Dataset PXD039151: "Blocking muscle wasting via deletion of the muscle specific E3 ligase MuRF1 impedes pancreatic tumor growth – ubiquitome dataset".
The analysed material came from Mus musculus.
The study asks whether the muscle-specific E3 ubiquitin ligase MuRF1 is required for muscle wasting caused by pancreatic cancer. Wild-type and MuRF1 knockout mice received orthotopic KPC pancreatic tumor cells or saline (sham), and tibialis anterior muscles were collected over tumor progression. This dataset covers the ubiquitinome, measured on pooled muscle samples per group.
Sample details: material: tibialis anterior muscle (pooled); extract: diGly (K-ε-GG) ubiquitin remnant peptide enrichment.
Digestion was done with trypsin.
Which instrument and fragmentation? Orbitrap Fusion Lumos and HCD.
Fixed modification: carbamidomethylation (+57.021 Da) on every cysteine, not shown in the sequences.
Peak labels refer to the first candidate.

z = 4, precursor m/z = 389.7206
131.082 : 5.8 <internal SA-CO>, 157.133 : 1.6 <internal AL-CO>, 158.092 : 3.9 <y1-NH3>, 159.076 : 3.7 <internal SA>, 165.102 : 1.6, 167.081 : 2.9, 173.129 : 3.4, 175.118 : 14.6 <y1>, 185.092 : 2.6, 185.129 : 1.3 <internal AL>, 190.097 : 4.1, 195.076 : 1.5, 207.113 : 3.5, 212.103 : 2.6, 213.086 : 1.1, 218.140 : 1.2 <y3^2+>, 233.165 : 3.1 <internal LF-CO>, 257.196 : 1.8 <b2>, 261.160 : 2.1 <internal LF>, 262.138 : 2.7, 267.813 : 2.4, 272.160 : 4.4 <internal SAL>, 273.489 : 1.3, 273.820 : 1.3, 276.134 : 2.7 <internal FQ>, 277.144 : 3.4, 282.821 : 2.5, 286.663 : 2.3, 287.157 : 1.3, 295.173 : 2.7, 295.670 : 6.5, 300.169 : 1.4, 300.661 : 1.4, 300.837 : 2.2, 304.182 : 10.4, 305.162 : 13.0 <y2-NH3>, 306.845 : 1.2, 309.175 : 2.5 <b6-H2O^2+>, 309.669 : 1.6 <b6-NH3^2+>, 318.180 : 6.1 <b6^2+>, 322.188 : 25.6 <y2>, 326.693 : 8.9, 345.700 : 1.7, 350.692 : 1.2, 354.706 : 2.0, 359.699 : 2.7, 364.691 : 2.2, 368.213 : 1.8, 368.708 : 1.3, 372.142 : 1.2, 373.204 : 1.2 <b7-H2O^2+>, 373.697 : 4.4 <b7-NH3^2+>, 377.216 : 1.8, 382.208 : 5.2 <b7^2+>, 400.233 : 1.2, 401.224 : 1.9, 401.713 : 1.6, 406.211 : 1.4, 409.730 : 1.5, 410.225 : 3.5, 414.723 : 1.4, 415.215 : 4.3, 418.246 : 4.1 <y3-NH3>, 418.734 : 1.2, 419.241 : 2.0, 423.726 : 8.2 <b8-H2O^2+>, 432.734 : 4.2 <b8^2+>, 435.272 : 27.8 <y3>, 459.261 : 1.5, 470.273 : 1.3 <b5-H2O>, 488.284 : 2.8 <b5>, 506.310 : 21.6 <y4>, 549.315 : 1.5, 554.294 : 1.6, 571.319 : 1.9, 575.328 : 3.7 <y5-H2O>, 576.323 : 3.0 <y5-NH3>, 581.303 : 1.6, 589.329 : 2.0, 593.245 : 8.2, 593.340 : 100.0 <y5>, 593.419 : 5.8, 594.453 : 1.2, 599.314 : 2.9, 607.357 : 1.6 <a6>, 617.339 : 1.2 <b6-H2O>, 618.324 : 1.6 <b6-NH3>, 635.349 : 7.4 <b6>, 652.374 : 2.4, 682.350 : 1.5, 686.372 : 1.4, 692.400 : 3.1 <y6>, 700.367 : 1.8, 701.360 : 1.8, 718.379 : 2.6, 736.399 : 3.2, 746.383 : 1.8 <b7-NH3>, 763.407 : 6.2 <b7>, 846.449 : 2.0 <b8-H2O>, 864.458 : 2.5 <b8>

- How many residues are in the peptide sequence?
  14 residues.

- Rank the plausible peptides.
  - KKGSSFQTVSALFR [firm, 99%]

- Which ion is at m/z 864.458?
  m/z 864.458 = b8; the first 8 residues (KKGSSFQT), charge 1+.